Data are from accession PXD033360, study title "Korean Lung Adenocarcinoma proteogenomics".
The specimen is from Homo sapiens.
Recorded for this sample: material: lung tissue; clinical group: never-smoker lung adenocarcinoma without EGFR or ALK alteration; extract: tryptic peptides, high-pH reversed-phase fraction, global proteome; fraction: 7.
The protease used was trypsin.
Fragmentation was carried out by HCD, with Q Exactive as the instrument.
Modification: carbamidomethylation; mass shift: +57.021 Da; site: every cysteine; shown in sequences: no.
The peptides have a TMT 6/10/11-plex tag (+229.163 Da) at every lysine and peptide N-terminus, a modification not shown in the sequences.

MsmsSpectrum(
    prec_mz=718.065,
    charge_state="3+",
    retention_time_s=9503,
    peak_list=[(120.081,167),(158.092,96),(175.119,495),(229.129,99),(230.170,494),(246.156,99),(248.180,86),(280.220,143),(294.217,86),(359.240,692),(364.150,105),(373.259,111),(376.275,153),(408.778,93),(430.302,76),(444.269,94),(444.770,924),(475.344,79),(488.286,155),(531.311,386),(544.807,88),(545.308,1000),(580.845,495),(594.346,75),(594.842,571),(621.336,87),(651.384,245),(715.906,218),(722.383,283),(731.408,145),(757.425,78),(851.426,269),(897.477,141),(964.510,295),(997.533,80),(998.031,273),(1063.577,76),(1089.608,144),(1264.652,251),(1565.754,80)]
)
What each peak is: 175.119 (y(1) +R) | 246.156 (y(2) +A) | 359.240 (y(3) +I) | 621.336 (y(5) +FD) | 722.383 (y(6) +T) | 851.426 (y(7) +E) | 964.510 (y(8) +I) | 1063.577 (y(9) +V) | 1264.652 (y(11) +SN) | 1565.754 (y(13) +WD) | 294.217 (b(1)^2 +K) | 444.770 (b(3)^2 +WD) | 488.286 (b(4)^2 +S) | 1089.608 (b(5) +N) | 545.308 (b(5)^2) | 594.842 (b(6)^2 +V) | 651.384 (b(7)^2 +I) | 715.906 (b(8)^2 +E) | 897.477 (b(11)^2 +TFD) | 158.092 (y(1)-NH3) | 229.129 (y(2)-NH3) | 757.425 (b(9)-H2O^2) | 364.150 (internal TFD) | 120.081 (Imm-F) | 230.170 (whole tag)
Putative peptide: KWDSNVIETFDIAR (confidence 0.99)
Modified residues: only the fixed ones
Matched intensity: 75%
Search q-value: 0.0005
Protein's organism: Homo sapiens
Order not fixed by the main ion series: W2-D3, F10-D11